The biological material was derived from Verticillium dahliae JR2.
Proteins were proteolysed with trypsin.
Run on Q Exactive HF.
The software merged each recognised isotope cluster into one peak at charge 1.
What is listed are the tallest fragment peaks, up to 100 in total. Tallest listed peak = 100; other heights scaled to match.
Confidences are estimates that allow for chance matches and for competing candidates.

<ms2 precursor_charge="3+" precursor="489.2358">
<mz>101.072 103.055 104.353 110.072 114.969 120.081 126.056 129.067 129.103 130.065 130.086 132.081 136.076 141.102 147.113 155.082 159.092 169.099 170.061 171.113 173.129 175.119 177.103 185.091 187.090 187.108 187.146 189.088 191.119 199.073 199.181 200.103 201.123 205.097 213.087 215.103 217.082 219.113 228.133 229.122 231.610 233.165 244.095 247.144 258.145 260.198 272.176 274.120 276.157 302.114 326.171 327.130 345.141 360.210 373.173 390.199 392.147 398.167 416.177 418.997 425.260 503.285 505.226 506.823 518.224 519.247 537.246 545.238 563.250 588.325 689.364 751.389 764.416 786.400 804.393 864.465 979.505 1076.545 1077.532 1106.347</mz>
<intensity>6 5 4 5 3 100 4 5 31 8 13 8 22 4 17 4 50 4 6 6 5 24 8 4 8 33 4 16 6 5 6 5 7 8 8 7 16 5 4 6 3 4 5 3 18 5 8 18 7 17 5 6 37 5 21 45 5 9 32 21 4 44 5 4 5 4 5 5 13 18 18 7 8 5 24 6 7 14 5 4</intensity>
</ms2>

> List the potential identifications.
SEQAFVDWINEK
Probability correct: 99%
Lower-ranked matches: nothing close

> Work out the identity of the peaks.
immonium Q = 101.072; immonium F = 120.081; y1-18 = 129.103; y1-17 = 130.086; y1 = 147.113; immonium W = 159.092; y3-17^2+ = 187.090; int. VD-28 = 187.108; a2 = 189.088; int. AF-28 = 191.119; b2-18 = 199.073; int. QA = 200.103; int. VD = 215.103; b2 = 217.082; int. AF = 219.113; int. IN = 228.133; int. NE = 244.095; int. FV = 247.144; y2-18 = 258.145; int. DW-28 = 274.120; y2 = 276.157; int. DW = 302.114; b3-18 = 327.130; b3 = 345.141; y3-17 = 373.173; y3 = 390.199; b4-18 = 398.167; b4 = 416.177; y4 = 503.285; b5-18 = 545.238; b5 = 563.250; y5 = 689.364; y6 = 804.393